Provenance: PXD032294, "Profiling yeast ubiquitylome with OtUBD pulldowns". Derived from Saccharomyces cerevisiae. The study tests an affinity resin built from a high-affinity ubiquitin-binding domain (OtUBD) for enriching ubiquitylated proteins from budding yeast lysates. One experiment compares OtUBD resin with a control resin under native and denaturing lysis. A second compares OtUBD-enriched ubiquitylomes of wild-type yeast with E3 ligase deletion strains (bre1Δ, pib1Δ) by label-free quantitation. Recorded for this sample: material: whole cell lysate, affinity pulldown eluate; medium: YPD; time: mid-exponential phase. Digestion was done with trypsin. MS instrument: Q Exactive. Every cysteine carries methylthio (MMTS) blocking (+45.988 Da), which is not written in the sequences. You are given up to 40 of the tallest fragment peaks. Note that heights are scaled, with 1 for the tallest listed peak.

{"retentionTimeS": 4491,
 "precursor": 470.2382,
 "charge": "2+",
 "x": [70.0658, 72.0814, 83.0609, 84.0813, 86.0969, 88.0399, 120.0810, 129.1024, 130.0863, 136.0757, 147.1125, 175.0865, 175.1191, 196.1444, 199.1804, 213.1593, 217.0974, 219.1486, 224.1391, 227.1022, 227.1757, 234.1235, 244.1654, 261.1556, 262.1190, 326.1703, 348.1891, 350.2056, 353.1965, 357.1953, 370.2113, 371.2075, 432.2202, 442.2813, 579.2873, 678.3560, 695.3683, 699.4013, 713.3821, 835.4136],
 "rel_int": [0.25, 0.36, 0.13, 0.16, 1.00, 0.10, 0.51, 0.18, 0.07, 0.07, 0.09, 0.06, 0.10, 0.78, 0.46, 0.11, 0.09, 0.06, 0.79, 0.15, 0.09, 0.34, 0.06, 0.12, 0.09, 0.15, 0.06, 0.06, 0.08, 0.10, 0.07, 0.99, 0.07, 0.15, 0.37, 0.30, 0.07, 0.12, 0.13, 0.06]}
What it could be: {"NFVFQER": "99%"}
Modified residues: none; Elemental formula: C43H62N12O12; Monoisotopic mass: 938.4610 Da; Share of listed intensity explained: 24%; Cleavages seen: 4 of 6; From protein: Dol-P-Man:Man(7)GlcNAc(2)-PP-Dol alpha-1,6-mannosyltransferase (ALG12, P53730); Position in protein: 498-504; Organism: Saccharomyces cerevisiae; Observed mass: 938.462 Da
Marked peaks: 72.0814: V immonium; 120.0810: F immonium; 175.1191: y1; 234.1235: a2; 262.1190: b2; 432.2202: y3; 579.2873: y4; 678.3560: y5